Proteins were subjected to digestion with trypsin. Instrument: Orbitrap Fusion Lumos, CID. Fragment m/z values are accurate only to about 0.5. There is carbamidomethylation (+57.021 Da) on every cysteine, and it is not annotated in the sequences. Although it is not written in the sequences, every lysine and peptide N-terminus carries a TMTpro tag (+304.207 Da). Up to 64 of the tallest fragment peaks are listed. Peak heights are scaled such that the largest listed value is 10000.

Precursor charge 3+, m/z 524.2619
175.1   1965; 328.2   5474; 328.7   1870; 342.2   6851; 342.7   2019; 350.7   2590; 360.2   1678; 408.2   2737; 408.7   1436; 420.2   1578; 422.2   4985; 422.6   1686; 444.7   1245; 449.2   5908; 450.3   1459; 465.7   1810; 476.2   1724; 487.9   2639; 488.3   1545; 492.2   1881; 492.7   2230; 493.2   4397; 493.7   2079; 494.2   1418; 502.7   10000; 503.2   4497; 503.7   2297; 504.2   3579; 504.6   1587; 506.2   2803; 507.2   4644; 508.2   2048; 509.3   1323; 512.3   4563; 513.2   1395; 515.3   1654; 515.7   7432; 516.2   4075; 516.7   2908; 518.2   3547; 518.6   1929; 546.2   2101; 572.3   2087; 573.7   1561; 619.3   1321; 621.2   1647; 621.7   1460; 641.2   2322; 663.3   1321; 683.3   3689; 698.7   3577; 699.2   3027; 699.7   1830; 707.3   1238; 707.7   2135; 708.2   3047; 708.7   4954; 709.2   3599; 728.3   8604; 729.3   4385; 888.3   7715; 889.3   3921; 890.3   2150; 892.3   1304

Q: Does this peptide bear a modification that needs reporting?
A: No modifications to list.

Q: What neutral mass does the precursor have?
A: It is 1569.764 Da, since (m/z − 1.00728) × 3 gives that value.

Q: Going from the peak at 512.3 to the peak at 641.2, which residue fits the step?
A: With a residue mass of 129.0, glutamate (E) matches the gap of 128.9.

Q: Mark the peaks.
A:
728.3: y(6)
888.3: y(7)
342.2: b(4)^2
449.2: b(2)
422.2: b(5)^2
512.3: y(4)
729.3: y(6) iso1
889.3: y(7) iso1
683.3: b(4)
698.7: b(10)^2
408.2: y(3)-NH3
641.2: y(5)
546.2: b(3)
175.1: y(1)
465.7: b(6)^2
621.2: b(9)-H2O^2
573.7: b(8)^2
450.3: b(2) iso1
444.7: y(7)^2

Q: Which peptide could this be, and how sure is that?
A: SGPHCSESIHR [very high]